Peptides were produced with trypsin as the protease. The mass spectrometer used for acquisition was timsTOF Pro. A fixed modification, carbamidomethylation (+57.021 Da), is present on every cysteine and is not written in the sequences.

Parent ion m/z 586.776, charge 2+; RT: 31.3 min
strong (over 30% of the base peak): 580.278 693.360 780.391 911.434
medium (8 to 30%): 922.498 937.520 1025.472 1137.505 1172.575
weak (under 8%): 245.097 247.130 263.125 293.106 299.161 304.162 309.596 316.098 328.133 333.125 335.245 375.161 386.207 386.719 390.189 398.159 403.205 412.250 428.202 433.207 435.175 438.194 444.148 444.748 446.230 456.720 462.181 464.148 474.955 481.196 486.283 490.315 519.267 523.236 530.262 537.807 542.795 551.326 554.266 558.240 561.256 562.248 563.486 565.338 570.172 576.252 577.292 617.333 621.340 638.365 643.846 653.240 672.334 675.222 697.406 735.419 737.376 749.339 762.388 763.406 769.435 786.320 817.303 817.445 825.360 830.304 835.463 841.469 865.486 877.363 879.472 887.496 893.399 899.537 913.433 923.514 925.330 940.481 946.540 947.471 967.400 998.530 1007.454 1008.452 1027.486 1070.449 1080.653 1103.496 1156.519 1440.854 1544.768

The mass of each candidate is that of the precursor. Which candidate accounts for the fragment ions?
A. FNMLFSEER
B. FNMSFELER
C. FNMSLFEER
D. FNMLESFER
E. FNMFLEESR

C, sequence FNMSLFEER. Match counts for b and y ions: 5 for A, 5 for B, 7 for C, 4 for D and 3 for E.

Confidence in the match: 99%
Peaks accounted for: y7 = 911.434 | y6 = 780.391 | y4 = 580.278 | y5 = 693.360 | y8 = 1025.472 | b4-H2O = 462.181 | y8-NH3 = 1008.452 | b5-NH3 = 576.252 | y3 = 433.207 | y2 = 304.162 | y6-H2O = 762.388 | y8-H2O = 1007.454 | int(NMS) = 333.125